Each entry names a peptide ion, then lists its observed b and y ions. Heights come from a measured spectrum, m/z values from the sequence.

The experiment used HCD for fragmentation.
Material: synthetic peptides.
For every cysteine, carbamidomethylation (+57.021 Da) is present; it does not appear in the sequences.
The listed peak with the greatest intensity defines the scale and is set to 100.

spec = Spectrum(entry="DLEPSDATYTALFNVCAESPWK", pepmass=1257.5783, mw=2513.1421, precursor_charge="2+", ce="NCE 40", mz=np.array([147.113,229.118,333.192,358.161,430.245,517.277,646.320,717.357,877.387,976.456,1090.499,1237.567,1421.688]), I=np.array([19.7,42.5,38.0,11.1,100.0,67.2,17.6,24.1,51.5,14.1,20.0,15.9,8.7]), assignment=["y1","b2","y2","b3","y3","y4","y5","y6","y7","y8","y9","y10","y12"])

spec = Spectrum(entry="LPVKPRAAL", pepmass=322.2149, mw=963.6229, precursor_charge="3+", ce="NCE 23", mz=np.array([132.102,203.139,211.144,264.169,310.213,328.216,346.234,377.750,417.271,426.277,430.277,527.330,655.425,754.493]), I=np.array([2.2,0.2,1.1,0.5,0.1,5.0,0.2,5.0,4.0,100.0,0.6,32.9,28.2,8.4]), assignment=["y1","y2","b2","y5++","b3","y6++","b6++","y7++","b8++","y8++","y4","y5","y6","y7"])

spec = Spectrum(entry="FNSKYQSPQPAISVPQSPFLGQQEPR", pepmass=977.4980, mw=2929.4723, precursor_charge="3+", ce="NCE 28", mz=np.array([175.119,262.119,272.172,349.151,401.214,414.222,476.730,477.246,487.756,529.273,536.283,540.759,579.799,589.285,624.804,640.309,643.828,657.331,681.346,692.354,714.353,724.862,741.889,768.367,774.396,827.437,841.947,855.400,925.992,930.468,952.452,974.505,1038.547,1052.529,1071.558,1080.511,1082.063,1137.581,1158.590,1248.601,1286.649,1361.685,1383.702,1448.717,1482.770,1547.785,1569.802,1682.886,1772.897,1850.976]), I=np.array([0.9,7.1,16.0,2.8,3.2,0.2,1.0,3.1,0.4,3.9,9.2,7.6,6.4,5.2,16.5,3.7,1.3,3.1,10.3,77.2,16.5,5.3,5.2,11.3,3.1,5.5,0.7,12.0,3.8,0.8,1.6,2.0,1.3,0.9,31.7,24.2,0.4,0.8,16.8,5.7,5.0,3.3,100.0,1.9,2.8,10.3,7.8,1.3,0.4,0.5]), assignment=["y1","b2","y2","b3","y3","y7++","b8++","b4","y8++","y4","y9++","b9++","y10++","b10++","b11++","b5","y11++","y5","b12++","y12++","y6","b13++","y13++","b6","b14++","y7","y15++","b7","y17++","b17++","b8","y8","y19++","b19++","y9","b9","y20++","b21++","y10","b11","y11","b12","y12","b13","y13","b14","y14","y15","b16","y17"])

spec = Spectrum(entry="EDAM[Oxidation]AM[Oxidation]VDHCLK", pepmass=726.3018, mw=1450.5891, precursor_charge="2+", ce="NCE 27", mz=np.array([147.113,245.077,260.197,316.114,420.228,463.149,495.231,534.186,557.286,568.748,604.267,661.781,672.313,771.382,780.290,895.317,918.417,989.454,1032.376,1136.490,1192.407,1305.491]), I=np.array([44.8,22.5,19.1,36.8,40.2,29.1,19.5,13.0,66.3,35.5,100.0,19.8,63.9,66.0,6.1,8.2,53.1,86.7,6.6,11.8,8.2,14.2]), assignment=["y1","b2","y2","b3","y3","b4","y8++","b5","y4","y9++","y10++","y11++","y5","y6","b7","b8","y7","y8","b9","y9","b10","b11"])